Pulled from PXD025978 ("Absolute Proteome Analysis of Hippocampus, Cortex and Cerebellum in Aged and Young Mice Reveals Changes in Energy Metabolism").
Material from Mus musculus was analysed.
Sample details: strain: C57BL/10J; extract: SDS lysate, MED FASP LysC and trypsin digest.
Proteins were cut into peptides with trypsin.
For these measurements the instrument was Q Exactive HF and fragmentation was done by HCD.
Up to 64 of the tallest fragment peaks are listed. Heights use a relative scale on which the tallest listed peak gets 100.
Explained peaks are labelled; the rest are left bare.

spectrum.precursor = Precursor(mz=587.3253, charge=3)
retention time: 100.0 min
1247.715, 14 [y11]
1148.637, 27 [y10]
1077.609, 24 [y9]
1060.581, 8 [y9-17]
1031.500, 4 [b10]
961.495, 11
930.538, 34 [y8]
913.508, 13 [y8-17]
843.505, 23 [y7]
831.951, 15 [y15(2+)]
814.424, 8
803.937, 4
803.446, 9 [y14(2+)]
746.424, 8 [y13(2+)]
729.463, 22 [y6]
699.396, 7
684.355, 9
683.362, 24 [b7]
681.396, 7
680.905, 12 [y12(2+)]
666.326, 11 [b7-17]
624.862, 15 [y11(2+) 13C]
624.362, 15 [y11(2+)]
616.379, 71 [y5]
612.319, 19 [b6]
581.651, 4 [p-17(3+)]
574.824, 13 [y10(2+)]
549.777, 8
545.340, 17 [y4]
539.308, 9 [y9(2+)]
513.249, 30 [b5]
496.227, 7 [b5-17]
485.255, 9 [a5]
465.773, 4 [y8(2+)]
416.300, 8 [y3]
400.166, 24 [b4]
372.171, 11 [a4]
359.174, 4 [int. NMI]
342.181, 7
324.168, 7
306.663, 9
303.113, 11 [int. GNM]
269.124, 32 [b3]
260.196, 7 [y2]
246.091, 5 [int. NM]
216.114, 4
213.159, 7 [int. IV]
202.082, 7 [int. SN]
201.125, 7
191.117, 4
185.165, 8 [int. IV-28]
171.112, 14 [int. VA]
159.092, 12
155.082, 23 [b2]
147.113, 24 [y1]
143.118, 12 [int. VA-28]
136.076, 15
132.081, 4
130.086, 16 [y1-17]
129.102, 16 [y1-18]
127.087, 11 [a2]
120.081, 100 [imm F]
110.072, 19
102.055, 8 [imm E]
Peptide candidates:
1. PGNMIVAFSNLAERIK | 0.99
PTMs: none; Chemical formula: C78H130N22O22S; Monoisotopic mass: 1758.9451 Da; Explained intensity: 85%; Cleavages seen: 15 of 15; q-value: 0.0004; Protein match: Ubiquitin conjugation factor E4 A (Ube4a, E9Q735); Residues: 919-934; Protein's organism: Mus musculus